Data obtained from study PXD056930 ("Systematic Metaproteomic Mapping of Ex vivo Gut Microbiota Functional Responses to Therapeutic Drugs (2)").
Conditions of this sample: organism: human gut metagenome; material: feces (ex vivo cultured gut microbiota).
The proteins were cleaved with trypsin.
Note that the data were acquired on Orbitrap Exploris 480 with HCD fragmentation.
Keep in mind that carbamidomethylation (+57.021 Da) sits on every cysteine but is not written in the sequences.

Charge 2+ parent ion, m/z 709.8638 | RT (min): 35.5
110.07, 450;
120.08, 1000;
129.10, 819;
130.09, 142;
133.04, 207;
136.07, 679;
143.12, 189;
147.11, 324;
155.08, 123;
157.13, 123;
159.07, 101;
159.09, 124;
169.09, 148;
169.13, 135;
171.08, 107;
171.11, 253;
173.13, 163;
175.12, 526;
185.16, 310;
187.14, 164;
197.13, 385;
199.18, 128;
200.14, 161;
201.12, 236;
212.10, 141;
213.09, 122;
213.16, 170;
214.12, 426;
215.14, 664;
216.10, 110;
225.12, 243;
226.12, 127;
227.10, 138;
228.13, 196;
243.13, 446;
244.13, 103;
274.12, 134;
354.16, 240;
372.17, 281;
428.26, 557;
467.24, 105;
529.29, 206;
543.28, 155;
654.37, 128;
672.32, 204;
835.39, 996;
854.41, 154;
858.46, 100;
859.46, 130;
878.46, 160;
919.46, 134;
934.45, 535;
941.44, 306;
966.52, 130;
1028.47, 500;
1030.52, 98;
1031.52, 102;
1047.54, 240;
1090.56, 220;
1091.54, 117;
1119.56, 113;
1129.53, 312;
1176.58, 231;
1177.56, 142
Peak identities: {"136.07": "imm Y", "175.12": "y1", "215.14": "a2", "225.12": "b2-H2O", "243.13": "b2", "354.16": "b3-H2O", "372.17": "b3", "428.26": "y4", "467.24": "b4-H2O", "543.28": "y5", "672.32": "y6", "835.39": "y7", "934.45": "y8", "1047.54": "y9", "1176.58": "y10"}
Match: ELELVYEDGPVR
Assignment confidence: near certain, 99%
Modified residues: none
Molecular formula: C63H99N15O22
Monoisotopic mass: 1417.7089 Da
Precursor mass error: +2.9 ppm
Bond coverage: 8 of 11
Precursor neutral mass: 1417.713 Da
Order not shown by the fragments: E1-L2, G9-V11